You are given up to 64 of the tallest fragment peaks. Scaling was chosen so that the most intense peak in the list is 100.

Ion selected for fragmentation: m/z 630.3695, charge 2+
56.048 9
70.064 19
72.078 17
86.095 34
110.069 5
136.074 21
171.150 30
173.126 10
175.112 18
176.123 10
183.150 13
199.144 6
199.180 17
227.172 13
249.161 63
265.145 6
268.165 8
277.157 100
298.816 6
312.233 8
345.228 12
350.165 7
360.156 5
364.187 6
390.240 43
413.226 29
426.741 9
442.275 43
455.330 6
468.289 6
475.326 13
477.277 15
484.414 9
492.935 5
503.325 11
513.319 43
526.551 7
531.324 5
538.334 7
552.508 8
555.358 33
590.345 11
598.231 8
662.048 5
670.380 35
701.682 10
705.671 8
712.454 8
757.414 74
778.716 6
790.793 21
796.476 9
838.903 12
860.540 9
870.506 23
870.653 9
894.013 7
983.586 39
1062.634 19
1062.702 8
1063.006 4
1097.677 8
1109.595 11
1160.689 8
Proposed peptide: YLLLSDLPGIR (prob. 99%)
Monoisotopic mass: 1258.7285 Da | Mass error: -3.2 ppm | Bond coverage: 7 of 10 | Taxon: Equus caballus | Neutral mass: 1258.724 Da
Identified fragments: 345.228 y3 +GIR, 442.275 y4 +P, 555.358 y5 +L, 670.380 y6 +D, 757.414 y7 +S, 870.506 y8 +L, 983.586 y9 +L, 277.157 b2 +YL, 390.240 b3 +L, 503.325 b4 +L, 590.345 b5 +S, 538.334 y5-NH3, 249.161 a2, 475.326 a4, 268.165 int LPG, 70.064 imm(P), 86.095 imm(L/I), 136.074 imm(Y)

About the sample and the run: The sample was taken from Equus caballus. The protein sample was treated with trypsin for digestion. Fragmentation by CID.